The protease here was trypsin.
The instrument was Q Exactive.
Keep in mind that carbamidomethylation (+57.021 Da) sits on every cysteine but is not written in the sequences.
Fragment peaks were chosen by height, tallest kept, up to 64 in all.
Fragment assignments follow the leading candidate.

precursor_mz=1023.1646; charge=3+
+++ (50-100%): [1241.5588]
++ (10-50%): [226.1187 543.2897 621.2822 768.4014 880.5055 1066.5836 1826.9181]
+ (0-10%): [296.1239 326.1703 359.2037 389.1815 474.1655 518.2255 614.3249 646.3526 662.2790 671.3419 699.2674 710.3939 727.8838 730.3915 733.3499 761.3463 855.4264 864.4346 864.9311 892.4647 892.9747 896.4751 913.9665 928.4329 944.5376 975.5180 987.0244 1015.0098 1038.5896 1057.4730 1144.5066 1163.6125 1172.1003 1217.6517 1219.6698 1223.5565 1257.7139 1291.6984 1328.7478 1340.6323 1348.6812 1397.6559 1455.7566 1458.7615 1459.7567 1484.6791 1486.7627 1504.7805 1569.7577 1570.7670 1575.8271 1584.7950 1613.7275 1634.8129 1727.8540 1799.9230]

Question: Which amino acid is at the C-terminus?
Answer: Arginine, symbol R.

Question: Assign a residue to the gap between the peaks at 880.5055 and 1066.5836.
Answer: Taking the difference yields 186.0781, in agreement with tryptophan (W), residue mass 186.0793.

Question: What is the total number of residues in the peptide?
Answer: Residue count: 29.

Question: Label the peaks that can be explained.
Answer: y12 = 1241.5588, b10 = 1066.5836, y12(2+) = 621.2822, y8 = 768.4014, y5 = 543.2897, b17 = 1826.9181, b9 = 880.5055, PQ internal = 226.1187, y9 = 928.4329, PQYE internal = 518.2255, b12 = 1291.6984, y11 = 1144.5066, y14 = 1397.6559, y15 = 1484.6791, PSEC internal = 474.1655, b16 = 1727.8540, a10 = 1038.5896, PQYESG internal = 662.2790, PQY internal = 389.1815, y10 = 1057.4730, b16-H2O(2+) = 855.4264, b7 = 710.3939, y12-H2O = 1223.5565, y16 = 1613.7275, y6 = 614.3249, y13 = 1340.6323, y7 = 671.3419, b13(2+) = 727.8838, b16(2+) isotope = 864.9311, y3 = 359.2037, b12(2+) = 646.3526, b17(2+) = 913.9665, b16(2+) = 864.4346

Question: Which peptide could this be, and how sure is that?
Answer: GLGFVVHGLWPQYESGVPSECPGAPSPSR (firm, 99%)